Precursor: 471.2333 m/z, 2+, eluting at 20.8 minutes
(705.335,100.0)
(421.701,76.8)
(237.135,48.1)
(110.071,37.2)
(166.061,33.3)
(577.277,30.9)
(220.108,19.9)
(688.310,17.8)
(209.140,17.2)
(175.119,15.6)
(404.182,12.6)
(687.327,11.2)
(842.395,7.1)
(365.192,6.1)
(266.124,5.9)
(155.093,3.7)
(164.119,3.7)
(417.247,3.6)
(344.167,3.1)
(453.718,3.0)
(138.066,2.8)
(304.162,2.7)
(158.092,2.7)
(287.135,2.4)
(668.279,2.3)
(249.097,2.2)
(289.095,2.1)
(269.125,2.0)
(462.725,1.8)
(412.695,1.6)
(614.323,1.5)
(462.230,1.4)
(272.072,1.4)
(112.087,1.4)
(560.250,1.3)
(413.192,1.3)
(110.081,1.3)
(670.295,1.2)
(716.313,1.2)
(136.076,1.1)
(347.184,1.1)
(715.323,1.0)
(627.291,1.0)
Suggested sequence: VHQC[Carbamidomethyl]IER
Probability: 0.99
Modified residues: carbamidomethylation on C4 | Elemental formula: C38H64N14O12S | Precursor error: -3.0 ppm | Share of listed intensity explained: 81% | Organism: Homo sapiens | Precursor neutral mass: 940.452 Da | Stretches of unproven order: none
Fragment ions: [(110.071, "immonium H"), (112.087, "immonium R-NH3"), (158.092, "y1-NH3"), (175.119, "y1"), (209.140, "a2"), (237.135, "b2"), (266.124, "HQ internal"), (287.135, "y2-NH3"), (289.095, "QC[Carbamidomethyl] internal"), (304.162, "y2"), (344.167, "y5-H2O++"), (347.184, "b3-H2O"), (365.192, "b3"), (412.695, "y6-H2O++"), (413.192, "y6-NH3++"), (417.247, "y3"), (421.701, "y6++"), (462.230, "prec-H2O++"), (462.725, "prec-NH3++"), (560.250, "y4-NH3"), (577.277, "y4"), (687.327, "y5-H2O"), (688.310, "y5-NH3"), (705.335, "y5"), (842.395, "y6")]

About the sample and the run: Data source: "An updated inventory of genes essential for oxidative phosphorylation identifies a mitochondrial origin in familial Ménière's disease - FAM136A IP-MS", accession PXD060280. Derived from Homo sapiens. Digest: trypsin. Mass spectrometer: Orbitrap Exploris 480. Fragmentation method: HCD.